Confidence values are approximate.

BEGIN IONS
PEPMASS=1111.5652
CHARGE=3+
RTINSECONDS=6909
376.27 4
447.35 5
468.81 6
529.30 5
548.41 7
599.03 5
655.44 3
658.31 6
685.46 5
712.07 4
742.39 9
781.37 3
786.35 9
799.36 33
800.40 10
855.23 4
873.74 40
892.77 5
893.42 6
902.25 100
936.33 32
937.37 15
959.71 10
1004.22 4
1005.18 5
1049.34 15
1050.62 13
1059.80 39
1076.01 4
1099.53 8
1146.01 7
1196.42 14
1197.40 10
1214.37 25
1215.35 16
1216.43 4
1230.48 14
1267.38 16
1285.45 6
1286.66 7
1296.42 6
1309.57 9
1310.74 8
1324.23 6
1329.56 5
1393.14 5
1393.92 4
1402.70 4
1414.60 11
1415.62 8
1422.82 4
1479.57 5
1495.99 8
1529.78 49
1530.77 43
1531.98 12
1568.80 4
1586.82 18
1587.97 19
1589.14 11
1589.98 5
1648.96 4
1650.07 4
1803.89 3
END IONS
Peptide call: (tmt)-IGEEQSPEDAEDGPPELLFIHGGHTAK(tmt) at M+1
Estimated confidence: 0.70
Peak labels:
* 376.27 = y1
* 447.35 = y2
* 548.41 = y3
* 685.46 = y4
* 742.39 = y5
* 799.36 = y6
* 936.33 = y7
* 468.81 = y7^2
* 1049.34 = y8
* 599.03 = y9^2
* 1309.57 = y10
* 655.44 = y10^2
* 1422.82 = y11
* 712.07 = y11^2
* 1648.96 = y13
* 873.74 = y14^2
* 902.25 = y15^2
* 959.71 = y16^2
* 1059.80 = y18^2
* 1230.48 = y21^2
* 529.30 = b3
* 658.31 = b4
* 786.35 = b5
* 1099.53 = b8
* 1214.37 = b9
* 1285.45 = b10
* 1414.60 = b11
* 1529.78 = b12
* 1586.82 = b13
* 1267.38 = b21^2
* 1324.23 = b23^2
* 781.37 = y6-H2O
* 1050.62 = y18-H2O^2
* 855.23 = b6-H2O
* 1286.66 = b22-H2O^2
* 1196.42 = y9 or b9-H2O
* 800.40 = y6 iso1
* 937.37 = y7 iso1
* 1215.35 = b9 iso1
* 1310.74 = y10 iso1
* 1415.62 = b11 iso1
* 1530.77 = b12 iso1
* 1587.97 = b13 iso1
* 1650.07 = y13 iso1

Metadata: Source species: Homo sapiens. Conditions of this sample: run type: fraction series; material: hiPSC-derived pancreatic endocrine cells and adult pancreatic islets (mixed in TMT pool); extract: basic pH reversed-phase peptide fraction. Digestion protease: trypsin. Fragmentation: CID; instrument: Orbitrap Fusion. Fragments were measured at unit resolution, so match them within 0.5 m/z.